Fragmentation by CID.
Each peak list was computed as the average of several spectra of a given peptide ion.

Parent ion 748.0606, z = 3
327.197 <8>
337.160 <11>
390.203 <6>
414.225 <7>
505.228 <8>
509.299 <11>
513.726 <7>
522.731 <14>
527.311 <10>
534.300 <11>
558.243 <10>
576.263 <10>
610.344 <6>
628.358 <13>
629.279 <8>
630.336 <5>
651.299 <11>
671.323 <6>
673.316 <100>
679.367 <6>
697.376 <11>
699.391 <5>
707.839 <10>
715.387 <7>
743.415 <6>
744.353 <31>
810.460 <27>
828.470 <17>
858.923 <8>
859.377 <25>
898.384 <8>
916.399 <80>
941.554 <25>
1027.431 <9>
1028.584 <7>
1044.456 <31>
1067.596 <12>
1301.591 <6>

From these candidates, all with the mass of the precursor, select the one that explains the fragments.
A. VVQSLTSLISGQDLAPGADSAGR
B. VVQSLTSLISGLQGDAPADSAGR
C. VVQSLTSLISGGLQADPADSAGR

Candidate B. Ion types: b and y; matched: 14 for A, 21 for B and 17 for C.

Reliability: 99%
Ion assignments: 673.316 y7, 916.399 y10, 1044.456 y11, 744.353 y8, 810.460 b8-H2O, 941.554 b9, 859.377 y9, 828.470 b8, 522.731 y11++, 628.358 b6, 1067.596 b11-H2O, 651.299 y14++, 337.160 y7++, 509.299 b5-H2O, 697.376 b7-H2O, 527.311 b5, 576.263 y6, 707.839 y15++, 1027.431 y11-NH3, 898.384 y10-H2O, 505.228 y5, 327.197 b3, 1028.584 b10, 715.387 b7, 513.726 y11-H2O++, 414.225 b4, 1301.591 y14, 390.203 y4, 610.344 b6-H2O